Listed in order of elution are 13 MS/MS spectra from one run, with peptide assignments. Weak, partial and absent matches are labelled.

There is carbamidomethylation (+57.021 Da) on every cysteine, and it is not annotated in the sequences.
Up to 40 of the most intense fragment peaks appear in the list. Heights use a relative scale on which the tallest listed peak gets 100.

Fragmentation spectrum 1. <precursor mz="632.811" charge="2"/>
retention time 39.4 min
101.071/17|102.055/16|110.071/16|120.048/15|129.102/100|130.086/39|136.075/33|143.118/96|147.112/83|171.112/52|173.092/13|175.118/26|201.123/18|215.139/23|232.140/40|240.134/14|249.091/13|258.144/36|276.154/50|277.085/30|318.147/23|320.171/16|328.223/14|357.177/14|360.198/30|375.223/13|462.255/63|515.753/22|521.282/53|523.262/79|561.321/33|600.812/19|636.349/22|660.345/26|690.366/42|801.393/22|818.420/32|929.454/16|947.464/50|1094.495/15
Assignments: imm(Q) = 101.071; imm(E) = 102.055; y1-H2O = 129.102; y1-NH3 = 130.086; a2 = 143.118; y1 = 147.112; b2 = 171.112; internal M(+15.99)E-CO = 249.091; y2-H2O = 258.144; y2 = 276.154; internal M(+15.99)E = 277.085; b3 = 318.147; internal QQ(+0.98)V = 357.177; y3 = 375.223; y4 = 462.255; y5 = 561.321; y6 = 690.366; y7-NH3 = 801.393; y7 = 818.420; y8-H2O = 929.454; y8 = 947.464; y9 = 1094.495
Shortlist:
* GLM(+15.99)EQQ(+0.98)VSVEK 0.98

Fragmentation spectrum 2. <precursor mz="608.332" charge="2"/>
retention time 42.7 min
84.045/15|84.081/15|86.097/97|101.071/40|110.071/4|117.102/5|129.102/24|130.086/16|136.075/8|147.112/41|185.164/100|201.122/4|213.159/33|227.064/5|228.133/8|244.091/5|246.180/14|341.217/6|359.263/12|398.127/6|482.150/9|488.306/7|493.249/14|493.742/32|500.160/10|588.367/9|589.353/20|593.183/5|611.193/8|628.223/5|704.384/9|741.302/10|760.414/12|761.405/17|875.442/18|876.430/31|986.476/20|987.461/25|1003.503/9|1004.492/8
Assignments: imm(Q-NH3) = 84.045; imm(K-NH3) = 84.081; imm(L/I) = 86.097; imm(Q) = 101.071; y1-H2O = 129.102; y1-NH3 = 130.086; y1 = 147.112; a2 = 185.164; b2 = 213.159; internal VQ = 228.133; y2 = 246.180; b3 = 341.217; y3 = 359.263; y4 = 488.306; y9-H2O^2+ = 493.249; y9-NH3^2+ = 493.742; y5 = 589.353; y6 = 704.384; y7 = 761.405; y8 = 875.442; y9-NH3 = 986.476; y9 = 1003.503
Shortlist:
* IVQNGDTQ(+0.98)LVK 0.95

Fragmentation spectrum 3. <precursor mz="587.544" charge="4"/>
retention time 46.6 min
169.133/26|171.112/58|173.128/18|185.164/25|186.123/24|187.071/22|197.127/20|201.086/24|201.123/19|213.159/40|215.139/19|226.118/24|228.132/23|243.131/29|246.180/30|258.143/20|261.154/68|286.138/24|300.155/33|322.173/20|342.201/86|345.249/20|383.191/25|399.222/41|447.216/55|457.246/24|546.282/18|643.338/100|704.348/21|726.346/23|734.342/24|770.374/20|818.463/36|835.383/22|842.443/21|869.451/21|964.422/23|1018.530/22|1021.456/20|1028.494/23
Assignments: b2 = 171.112; y2 = 261.154; internal VAD = 286.138; b3 = 300.155; y6^2+ = 322.173; internal PVAD = 383.191; y4 = 447.216; y5 = 546.282; y6 = 643.338; y20^3+ = 726.346; b21^3+ = 734.342; y8 = 842.443; y10 = 1028.494
Shortlist:
* GIEAN(+0.98)RVYTEGKGEAQPVADNK 0.70
* anything else 0.30

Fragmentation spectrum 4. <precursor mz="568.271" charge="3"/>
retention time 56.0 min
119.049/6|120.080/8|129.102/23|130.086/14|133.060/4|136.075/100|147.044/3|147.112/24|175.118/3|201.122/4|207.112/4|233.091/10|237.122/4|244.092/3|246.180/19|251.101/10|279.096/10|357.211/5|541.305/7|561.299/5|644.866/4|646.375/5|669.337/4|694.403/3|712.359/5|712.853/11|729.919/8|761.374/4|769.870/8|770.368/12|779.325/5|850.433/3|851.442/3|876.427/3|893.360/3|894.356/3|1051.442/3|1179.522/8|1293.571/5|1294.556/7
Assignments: imm(F) = 120.080; y1-H2O = 129.102; y1-NH3 = 130.086; imm(Y) = 136.075; y1 = 147.112; y2 = 246.180; a2 = 251.101; b2 = 279.096; y3-H2O = 357.211; y10^2+ = 561.299; y6 = 646.375; y12^2+ = 669.337; y13^2+ = 712.853; y14^2+ = 770.368
Shortlist:
* YDSSQ(+0.98)GRFN(+0.98)GTIEVK 0.85
* YDSSQGRFN(+0.98)GTIEVK with an M+1 precursor 0.10

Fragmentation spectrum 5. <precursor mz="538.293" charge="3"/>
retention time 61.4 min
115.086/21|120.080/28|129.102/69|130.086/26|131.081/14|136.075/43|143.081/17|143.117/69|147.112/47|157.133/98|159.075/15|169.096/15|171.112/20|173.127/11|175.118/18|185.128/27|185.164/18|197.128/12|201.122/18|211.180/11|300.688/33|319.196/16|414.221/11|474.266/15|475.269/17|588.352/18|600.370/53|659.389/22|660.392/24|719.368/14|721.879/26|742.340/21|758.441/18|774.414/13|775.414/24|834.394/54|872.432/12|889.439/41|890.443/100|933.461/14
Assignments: y1-H2O = 129.102; y1-NH3 = 130.086; a2 = 143.117; y1 = 147.112; b2 = 171.112; y2-NH3 = 201.122; y6^2+ = 300.688; y3 = 319.196; y6 = 600.370; y15^2+ = 721.879; b8 = 742.340; y8 = 758.441
Shortlist:
* GIN(+0.98)RQ(+0.98)GGGLSAPALTAK 0.80
* anything else 0.20

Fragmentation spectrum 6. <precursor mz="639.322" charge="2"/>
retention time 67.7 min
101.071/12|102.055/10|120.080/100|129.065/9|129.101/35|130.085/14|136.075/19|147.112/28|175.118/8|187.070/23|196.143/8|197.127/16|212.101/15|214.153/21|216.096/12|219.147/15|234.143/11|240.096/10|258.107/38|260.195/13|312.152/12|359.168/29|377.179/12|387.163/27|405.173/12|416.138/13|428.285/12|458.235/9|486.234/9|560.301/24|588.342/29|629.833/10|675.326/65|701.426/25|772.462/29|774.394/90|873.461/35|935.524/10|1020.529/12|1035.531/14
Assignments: internal GA-CO = 101.071; a1 = 102.055; imm(F) = 120.080; internal GA = 129.065; y1-H2O = 129.101; y1-NH3 = 130.085; y1 = 147.112; b2 = 187.070; b3-H2O = 240.096; b3 = 258.107; y2 = 260.195; a4 = 377.179; b4-H2O = 387.163; b4 = 405.173; internal N(+0.98)GNE = 416.138; b5-H2O = 486.234; y5 = 560.301; y6 = 675.326; y7 = 774.394; y8 = 873.461; y9 = 1020.529
Shortlist:
* EGAFVVN(+0.98)GNEIK 0.98

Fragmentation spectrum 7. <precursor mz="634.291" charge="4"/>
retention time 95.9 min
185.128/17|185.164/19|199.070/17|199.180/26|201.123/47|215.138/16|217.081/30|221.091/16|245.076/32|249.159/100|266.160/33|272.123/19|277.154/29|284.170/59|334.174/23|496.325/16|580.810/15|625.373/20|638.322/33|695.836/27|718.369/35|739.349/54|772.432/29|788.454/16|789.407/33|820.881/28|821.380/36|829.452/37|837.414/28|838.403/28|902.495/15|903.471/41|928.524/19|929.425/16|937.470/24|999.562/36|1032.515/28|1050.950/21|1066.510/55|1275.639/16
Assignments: internal ES-H2O = 199.070; internal ES = 217.081; internal YG = 221.091; internal DE = 245.076; a2 = 249.159; y2-H2O = 266.160; internal GVD = 272.123; b2 = 277.154; y2 = 284.170; b3 = 334.174; y4 = 496.325; y9^2+ = 580.810; y5 = 625.373; y10^2+ = 638.322; y11^2+ = 695.836; y12^2+ = 739.349; y6 = 772.432; y13^2+ = 820.881; y13^2+ M+1 = 821.380; y7 = 903.471; y8 = 1032.515; y17^2+ = 1050.950; y10 = 1275.639
Shortlist:
* LYGVDESEYSN(+0.98)DKEMFELVHK with an M+1 precursor 0.90

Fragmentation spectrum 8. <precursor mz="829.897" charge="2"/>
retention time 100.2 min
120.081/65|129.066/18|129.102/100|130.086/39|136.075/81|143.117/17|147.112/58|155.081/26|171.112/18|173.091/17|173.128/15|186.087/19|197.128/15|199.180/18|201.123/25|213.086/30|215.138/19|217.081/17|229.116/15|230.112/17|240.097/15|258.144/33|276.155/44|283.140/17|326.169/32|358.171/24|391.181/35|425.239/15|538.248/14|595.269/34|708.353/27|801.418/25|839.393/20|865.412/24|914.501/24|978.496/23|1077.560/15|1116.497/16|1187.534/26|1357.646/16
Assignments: imm(F) = 120.081; y1-H2O = 129.102; y1-NH3 = 130.086; imm(Y) = 136.075; internal GL-CO = 143.117; y1 = 147.112; b2-H2O = 155.081; internal GL = 171.112; b2 = 173.091; internal QG = 186.087; internal TQ = 230.112; y2-H2O = 258.144; y2 = 276.155; b3-H2O = 283.140; b4 = 358.171; y3 = 391.181; y4 = 538.248; y5 = 595.269; y6 = 708.353; y7 = 839.393; y9 = 1116.497; y10 = 1187.534; y12 = 1357.646
Shortlist:
* ATQGLANYMLGFDEK with an M+1 precursor 0.99

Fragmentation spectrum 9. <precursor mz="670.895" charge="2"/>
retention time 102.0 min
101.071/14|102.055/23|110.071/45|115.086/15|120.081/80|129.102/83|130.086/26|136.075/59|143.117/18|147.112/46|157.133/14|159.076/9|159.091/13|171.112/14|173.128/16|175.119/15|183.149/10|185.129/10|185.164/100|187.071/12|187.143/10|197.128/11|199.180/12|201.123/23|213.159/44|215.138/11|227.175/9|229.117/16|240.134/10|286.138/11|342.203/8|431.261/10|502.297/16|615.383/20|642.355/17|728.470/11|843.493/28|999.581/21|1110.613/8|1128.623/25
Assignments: imm(E) = 102.055; y1-H2O = 129.102; y1-NH3 = 130.086; y1 = 147.112; a2 = 185.164; b2 = 213.159; internal VEG = 286.138; b3 = 342.203; y4 = 431.261; y5 = 502.297; y6 = 615.383; y7 = 728.470; y8 = 843.493; y10 = 999.581; y11-H2O = 1110.613; y11 = 1128.623
Shortlist:
* LVEGVN(+0.98)ILANAVK 0.99

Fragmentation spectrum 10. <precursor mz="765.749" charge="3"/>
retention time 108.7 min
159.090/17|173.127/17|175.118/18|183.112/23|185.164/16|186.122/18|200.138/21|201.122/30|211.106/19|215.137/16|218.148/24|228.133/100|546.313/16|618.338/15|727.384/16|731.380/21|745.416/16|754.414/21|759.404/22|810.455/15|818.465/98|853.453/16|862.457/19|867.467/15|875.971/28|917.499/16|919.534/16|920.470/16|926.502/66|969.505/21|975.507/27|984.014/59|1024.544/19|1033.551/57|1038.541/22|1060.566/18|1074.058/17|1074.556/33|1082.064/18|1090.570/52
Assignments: y3^2+ = 183.112; a2 = 200.138; y2-NH3 = 201.122; b2-NH3 = 211.106; y2 = 218.148; b2 = 228.133; y10^2+ = 546.313; y20^3+ = 727.384; prec-NH3^3+ = 759.404; y15^2+ = 818.465; y16-NH3^2+ = 867.467; y16^2+ = 875.971; y17-H2O^2+ = 917.499; y8 = 919.534; y17^2+ = 926.502; y18-NH3^2+ = 975.507; y18^2+ = 984.014; y19-H2O^2+ = 1024.544; y19^2+ = 1033.551; b19^2+ = 1038.541; b20^2+ = 1074.058; b20^2+ M+1 = 1074.556; y20-NH3^2+ = 1082.064; y20^2+ = 1090.570
Shortlist:
* INVDTDGRLAFTAGIREVFAK with an M+2 precursor 0.99

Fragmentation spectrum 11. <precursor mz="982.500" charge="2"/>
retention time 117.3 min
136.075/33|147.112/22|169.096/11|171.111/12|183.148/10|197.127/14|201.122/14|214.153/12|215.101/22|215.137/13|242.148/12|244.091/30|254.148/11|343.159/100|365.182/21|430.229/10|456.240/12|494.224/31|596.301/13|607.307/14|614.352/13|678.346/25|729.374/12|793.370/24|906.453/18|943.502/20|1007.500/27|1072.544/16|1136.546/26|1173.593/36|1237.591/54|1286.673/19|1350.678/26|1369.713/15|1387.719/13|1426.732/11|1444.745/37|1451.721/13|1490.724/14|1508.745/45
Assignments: y1 = 147.112; internal IG = 171.111; internal TL-H2O = 197.127; y2-NH3 = 201.122; internal QI-CO = 214.153; b2 = 215.101; internal TL = 215.137; internal QI = 242.148; internal N(+0.98)Q = 244.091; b3 = 343.159; y3 = 365.182; y4-CH4SO = 430.229; b4 = 456.240; y4 = 494.224; b6-H2O = 596.301; y5 = 607.307; y6 = 678.346; y7-CH4SO = 729.374; y7 = 793.370; y8 = 906.453; y9-CH4SO = 943.502; y9 = 1007.500; y10-CH4SO = 1072.544; y10 = 1136.546; y11-CH4SO = 1173.593; y11 = 1237.591; y12-CH4SO = 1286.673; y12 = 1350.678; y13-CH4SO = 1387.719; y14-CH4SO = 1444.745; y13 = 1451.721; y14-H2O = 1490.724; y14 = 1508.745
Shortlist:
* VN(+0.98)QIGTLTETLDAIEM(+15.99)AK 0.95

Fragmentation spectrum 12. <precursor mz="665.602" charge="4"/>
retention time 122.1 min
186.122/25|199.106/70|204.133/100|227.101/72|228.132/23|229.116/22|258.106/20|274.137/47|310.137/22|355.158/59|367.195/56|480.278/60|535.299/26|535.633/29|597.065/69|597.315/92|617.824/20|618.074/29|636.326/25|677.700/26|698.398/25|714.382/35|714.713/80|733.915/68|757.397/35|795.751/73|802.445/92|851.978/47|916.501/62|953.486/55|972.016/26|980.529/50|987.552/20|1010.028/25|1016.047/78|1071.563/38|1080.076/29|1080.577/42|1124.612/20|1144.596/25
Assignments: y2-H2O = 186.122; internal TP = 199.106; y2 = 204.133; internal PE = 227.101; internal EV = 229.116; internal EQ = 258.106; b3 = 274.137; internal PEQ = 355.158; y3 = 367.195; y4 = 480.278; y14^3+ = 535.299; y14^3+ M+1 = 535.633; y21^4+ = 597.065; y21^4+ M+1 = 597.315; y18^3+ = 677.700; y12^2+ = 698.398; y13^2+ = 733.915; y21^3+ = 795.751; y14^2+ = 802.445; y15^2+ = 851.978; y16^2+ = 916.501; y17-NH3^2+ = 972.016; y17^2+ = 980.529; y18^2+ = 1016.047; y19-NH3^2+ = 1071.563; y19^2+ = 1080.076; y19^2+ M+1 = 1080.577; y20^2+ = 1144.596
Shortlist:
* TATPEQAQEVHAFIRGLLTDLYGK with an M+1 precursor 0.99

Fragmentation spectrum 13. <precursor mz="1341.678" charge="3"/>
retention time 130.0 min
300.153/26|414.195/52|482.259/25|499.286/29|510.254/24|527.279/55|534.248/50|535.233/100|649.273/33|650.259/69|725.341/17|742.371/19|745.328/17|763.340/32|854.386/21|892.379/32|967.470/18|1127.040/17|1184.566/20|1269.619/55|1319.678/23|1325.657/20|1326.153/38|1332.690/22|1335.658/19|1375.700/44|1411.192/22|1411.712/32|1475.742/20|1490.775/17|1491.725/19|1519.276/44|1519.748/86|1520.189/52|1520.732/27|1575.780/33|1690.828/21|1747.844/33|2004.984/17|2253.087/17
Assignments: b3 = 300.153; b4 = 414.195; a5 = 499.286; b5-NH3 = 510.254; b5 = 527.279; y5 = 535.233; y6 = 650.259; b7-NH3 = 725.341; b7 = 742.371; y7-H2O = 745.328; y7 = 763.340; b8-NH3 = 854.386; y8 = 892.379; b9-NH3 = 967.470; y20^2+ = 1127.040; y21^2+ = 1184.566; y23^2+ = 1269.619; y24^2+ = 1326.153; y12 = 1375.700; y26^2+ = 1411.192; y27^2+ = 1475.742; y29^2+ = 1575.780; y31^2+ = 1690.828; y32^2+ = 1747.844; y20 = 2253.087
Shortlist:
* AVENINTEISEAVLGLDATEQAYVDRTLIELDGTDN(+0.98)K with an M+2 precursor 0.90

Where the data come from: enzyme=trypsin. MS/MS on Q Exactive Plus, fragmentation by HCD.